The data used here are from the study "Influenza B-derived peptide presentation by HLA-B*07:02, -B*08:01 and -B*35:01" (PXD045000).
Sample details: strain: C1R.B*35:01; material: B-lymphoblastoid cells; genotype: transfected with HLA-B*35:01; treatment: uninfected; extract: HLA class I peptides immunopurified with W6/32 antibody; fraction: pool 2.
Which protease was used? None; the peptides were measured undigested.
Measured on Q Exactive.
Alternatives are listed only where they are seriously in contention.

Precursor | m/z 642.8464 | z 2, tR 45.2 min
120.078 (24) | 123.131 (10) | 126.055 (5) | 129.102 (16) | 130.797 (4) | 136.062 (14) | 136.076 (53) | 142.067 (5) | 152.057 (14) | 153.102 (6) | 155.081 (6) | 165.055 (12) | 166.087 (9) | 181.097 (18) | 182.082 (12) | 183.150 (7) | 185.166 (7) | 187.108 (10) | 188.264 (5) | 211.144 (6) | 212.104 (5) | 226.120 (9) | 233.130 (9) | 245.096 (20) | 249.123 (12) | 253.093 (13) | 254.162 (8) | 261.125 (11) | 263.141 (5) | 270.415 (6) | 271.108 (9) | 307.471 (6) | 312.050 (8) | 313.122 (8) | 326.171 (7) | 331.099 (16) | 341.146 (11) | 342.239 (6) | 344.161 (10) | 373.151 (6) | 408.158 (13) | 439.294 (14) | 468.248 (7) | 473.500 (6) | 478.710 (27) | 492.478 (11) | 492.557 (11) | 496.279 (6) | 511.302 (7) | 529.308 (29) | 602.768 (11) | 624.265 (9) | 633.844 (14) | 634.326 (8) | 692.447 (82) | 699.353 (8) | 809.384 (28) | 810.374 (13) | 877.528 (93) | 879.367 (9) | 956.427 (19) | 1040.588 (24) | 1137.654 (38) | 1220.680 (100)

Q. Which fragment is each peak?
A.
342.239 y3 +PIL
439.294 y4 +P
692.447 y6 +PR
877.528 y8 +GQ
1040.588 y9 +Y
1137.654 y10 +P
245.096 b2 +M[Oxidation]P
408.158 b3 +Y
181.097 b2-CH4SO
344.161 b3-CH4SO
633.844 precursor-H2O++
634.326 precursor-NH3++
136.076 immonium Y

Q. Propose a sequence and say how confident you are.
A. M[Oxidation]PYGQPRPPIL - very high, 99%

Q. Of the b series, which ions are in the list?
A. b2 and b3.

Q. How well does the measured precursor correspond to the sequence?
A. The computed m/z is 642.8421; the error is therefore +6.7 ppm.

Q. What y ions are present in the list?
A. y3, y4, y6, y8, y9 and y10.